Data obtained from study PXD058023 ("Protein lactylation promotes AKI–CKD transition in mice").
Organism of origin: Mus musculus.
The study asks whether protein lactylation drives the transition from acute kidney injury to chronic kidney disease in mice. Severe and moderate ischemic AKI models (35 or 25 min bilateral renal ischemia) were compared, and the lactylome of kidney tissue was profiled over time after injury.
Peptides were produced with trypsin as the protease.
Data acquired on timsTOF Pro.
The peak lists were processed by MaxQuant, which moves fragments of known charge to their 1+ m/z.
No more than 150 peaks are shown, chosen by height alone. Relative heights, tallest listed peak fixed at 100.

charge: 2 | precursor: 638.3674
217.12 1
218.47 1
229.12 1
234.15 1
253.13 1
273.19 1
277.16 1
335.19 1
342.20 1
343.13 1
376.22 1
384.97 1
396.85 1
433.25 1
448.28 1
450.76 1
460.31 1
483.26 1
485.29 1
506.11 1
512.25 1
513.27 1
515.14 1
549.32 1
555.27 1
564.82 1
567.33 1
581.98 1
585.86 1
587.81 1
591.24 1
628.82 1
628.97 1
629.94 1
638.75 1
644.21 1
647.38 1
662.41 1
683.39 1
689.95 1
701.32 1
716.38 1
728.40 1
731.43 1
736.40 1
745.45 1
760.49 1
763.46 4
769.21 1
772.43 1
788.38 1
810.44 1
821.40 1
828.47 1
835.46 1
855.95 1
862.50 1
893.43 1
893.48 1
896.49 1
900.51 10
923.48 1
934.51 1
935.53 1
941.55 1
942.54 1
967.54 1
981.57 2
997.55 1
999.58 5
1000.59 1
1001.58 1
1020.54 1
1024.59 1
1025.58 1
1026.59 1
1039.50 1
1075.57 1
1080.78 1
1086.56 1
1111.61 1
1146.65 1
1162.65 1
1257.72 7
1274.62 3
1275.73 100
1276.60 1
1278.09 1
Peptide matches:
* LYVHTLTITSK [strong, 90%]
Modified residues: none
Chemical formula: C59H98N14O17
Explained intensity: 74%
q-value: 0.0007
Peak annotations:
217.12 y2-NH3
335.19 y3
376.22 b3
450.76 y8++
513.27 b4
549.32 y5
662.41 y6
745.45 y7-H2O
763.46 y7
810.44 b7-H2O
900.51 y8
981.57 y9-H2O
999.58 y9
1111.61 b10-H2O
1162.65 y10
1275.73 precursor